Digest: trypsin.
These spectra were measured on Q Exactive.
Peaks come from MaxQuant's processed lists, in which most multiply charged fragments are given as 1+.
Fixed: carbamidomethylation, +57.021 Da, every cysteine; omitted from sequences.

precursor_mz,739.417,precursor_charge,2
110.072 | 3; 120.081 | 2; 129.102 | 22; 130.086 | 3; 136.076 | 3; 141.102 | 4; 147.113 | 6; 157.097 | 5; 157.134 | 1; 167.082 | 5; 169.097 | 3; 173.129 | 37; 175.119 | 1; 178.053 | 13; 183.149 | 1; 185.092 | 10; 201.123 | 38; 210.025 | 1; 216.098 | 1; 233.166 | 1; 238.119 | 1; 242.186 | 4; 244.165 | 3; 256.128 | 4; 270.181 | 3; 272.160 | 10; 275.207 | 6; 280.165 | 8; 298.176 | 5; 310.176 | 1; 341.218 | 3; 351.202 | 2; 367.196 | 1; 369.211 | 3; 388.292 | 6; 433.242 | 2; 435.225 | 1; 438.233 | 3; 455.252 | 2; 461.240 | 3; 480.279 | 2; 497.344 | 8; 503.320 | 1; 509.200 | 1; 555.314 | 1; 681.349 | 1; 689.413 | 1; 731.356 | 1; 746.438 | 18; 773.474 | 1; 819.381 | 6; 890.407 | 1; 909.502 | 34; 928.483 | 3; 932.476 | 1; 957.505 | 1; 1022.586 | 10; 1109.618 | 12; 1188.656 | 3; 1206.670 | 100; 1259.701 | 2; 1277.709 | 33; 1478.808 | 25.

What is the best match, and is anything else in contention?
SIAPSIYGSVDIKK (very high)

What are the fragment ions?
147.113 -> y1 +K, 275.207 -> y2 +K, 388.292 -> y3 +I, 503.320 -> y4 +D, 689.413 -> y6 +SV, 746.438 -> y7 +G, 909.502 -> y8 +Y, 455.252 -> y8^2, 1022.586 -> y9 +I, 1109.618 -> y10 +S, 555.314 -> y10^2, 1206.670 -> y11 +P, 1277.709 -> y12 +A, 201.123 -> b2 +SI, 272.160 -> b3 +A, 369.211 -> b4 +P, 129.102 -> y1-18, 130.086 -> y1-17, 1188.656 -> y11-18, 1259.701 -> y12-18, 351.202 -> b4-18, 438.233 -> b5-18, 957.505 -> b10-18, 173.129 -> a2, 244.165 -> a3, 341.218 -> a4, 141.102 -> internal-AP-28, 157.097 -> internal-PS-28, 167.082 -> internal-PS-18, 169.097 -> internal-AP, 185.092 -> internal-PS, 238.119 -> internal-APS-18, 242.186 -> internal-IK, 256.128 -> internal-APS, 280.165 -> internal-PSI-18, 298.176 -> internal-PSI, 461.240 -> internal-PSIY, 136.076 -> immonium Y

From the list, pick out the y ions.
y1, y2, y3, y4, y6, y7, y8, y9, y10, y11 and y12.

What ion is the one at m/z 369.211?
m/z 369.211 = b4; the first 4 residues (SIAP), charge 1+.

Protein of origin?
DNA replication licensing factor MCM5 (NEMVEDRAFT_v1g238608, A7RIT1), residues 334 to 347.